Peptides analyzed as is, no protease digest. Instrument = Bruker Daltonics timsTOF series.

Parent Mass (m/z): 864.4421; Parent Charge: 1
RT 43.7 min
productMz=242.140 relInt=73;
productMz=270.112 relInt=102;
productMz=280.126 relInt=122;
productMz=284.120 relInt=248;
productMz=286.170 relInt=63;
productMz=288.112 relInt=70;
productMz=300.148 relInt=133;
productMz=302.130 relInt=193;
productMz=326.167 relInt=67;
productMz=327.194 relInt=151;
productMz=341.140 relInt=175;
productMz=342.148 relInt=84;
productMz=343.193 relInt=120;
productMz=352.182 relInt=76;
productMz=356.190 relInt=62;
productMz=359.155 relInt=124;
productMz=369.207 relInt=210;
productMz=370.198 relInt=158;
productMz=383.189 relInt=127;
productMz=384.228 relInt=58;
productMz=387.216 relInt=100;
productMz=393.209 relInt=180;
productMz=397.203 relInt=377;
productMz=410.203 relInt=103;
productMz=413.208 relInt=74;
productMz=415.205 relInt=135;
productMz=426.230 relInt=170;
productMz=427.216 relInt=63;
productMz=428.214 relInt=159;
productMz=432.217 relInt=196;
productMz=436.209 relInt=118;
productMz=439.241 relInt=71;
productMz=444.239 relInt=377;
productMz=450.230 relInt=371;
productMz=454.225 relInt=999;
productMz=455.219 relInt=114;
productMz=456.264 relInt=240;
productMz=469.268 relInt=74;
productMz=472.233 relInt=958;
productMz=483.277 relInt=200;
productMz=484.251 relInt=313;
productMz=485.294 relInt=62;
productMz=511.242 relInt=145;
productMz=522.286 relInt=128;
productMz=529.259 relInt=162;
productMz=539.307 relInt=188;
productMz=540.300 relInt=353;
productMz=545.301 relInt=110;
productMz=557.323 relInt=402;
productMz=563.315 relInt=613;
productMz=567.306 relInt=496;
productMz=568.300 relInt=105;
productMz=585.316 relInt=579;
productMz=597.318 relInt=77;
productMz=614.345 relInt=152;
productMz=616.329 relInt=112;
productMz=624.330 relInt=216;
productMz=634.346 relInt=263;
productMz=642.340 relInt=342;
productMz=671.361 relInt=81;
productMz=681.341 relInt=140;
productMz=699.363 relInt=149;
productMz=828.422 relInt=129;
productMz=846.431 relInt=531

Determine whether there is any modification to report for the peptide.
Nope.

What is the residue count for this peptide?
Its length is 9 residues.

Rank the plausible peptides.
ETALGIGGF, 99%

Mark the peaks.
y3 280.126; int TAL 286.170; b3 302.130; int TALG 343.193; a4 387.216; y4 393.209; b4-H2O 397.203; b4 415.205; a5 444.239; y5 450.230; b5-H2O 454.225; b5 472.233; a6 557.323; y6 563.315; b6-H2O 567.306; b6-H2O+i 568.300; b6 585.316; a7 614.345; b7-H2O 624.330; y7 634.346; b7 642.340; a8 671.361; b8-H2O 681.341; b8 699.363; parent-H2O 846.431

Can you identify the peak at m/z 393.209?
The ion at m/z 393.209 is y4, corresponding to the last 4 residues (IGGF), charge 1+.

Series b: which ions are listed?
b3, b4, b5, b6, b7 and b8.

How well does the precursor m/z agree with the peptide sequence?
Theoretical m/z = 864.4462, thus error = -4.7 ppm.

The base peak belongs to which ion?
The signal at m/z 454.225 corresponds to b5-H2O, namely the first 5 residues (ETALG), charge 1+ after loss of water.